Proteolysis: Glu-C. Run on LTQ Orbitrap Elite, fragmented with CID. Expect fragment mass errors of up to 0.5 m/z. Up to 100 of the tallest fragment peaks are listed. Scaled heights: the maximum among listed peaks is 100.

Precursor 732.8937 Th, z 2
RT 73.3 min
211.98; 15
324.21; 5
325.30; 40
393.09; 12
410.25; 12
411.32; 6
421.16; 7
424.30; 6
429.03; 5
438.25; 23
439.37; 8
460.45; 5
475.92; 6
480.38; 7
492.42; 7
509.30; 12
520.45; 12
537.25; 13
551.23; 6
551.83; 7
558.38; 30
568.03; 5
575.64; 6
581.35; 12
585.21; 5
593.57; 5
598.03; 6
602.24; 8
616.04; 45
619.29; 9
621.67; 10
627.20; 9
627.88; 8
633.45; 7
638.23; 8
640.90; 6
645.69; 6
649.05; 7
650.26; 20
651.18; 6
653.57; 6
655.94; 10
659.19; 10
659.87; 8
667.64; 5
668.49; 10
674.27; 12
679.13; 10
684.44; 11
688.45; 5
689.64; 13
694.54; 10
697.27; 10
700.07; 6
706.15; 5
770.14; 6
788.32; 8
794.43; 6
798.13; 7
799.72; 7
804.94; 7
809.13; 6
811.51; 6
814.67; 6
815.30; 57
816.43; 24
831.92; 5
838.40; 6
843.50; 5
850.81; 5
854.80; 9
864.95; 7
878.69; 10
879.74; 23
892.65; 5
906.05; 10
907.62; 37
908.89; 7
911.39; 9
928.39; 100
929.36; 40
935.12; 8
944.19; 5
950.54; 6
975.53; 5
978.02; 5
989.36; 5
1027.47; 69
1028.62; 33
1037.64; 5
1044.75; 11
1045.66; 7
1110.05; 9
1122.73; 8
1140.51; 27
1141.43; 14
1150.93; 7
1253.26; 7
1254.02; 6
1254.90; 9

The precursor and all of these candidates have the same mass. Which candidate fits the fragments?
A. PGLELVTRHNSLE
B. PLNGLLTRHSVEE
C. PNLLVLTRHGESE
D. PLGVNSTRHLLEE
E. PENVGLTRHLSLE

Answer C: PNLLVLTRHGESE. Counting the matched b and y ions gives 4 for A, 7 for B, 19 for C, 6 for D and 3 for E.

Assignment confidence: 99%
Assigned peaks: 211.98 b2+; 325.30 b3+; 410.25 a4+; 438.25 b4+; 439.37 b4+ isotope; 509.30 a5+; 537.25 b5+; 616.04 b11++; 627.20 y11++; 684.44 y12++; 697.27 y6-NH3+; 815.30 y7+; 816.43 y7+ isotope; 907.62 b8+; 911.39 y8-NH3+; 928.39 y8+; 929.36 y8+ isotope; 1027.47 y9+; 1028.62 y9+ isotope; 1140.51 y10+; 1141.43 y10+ isotope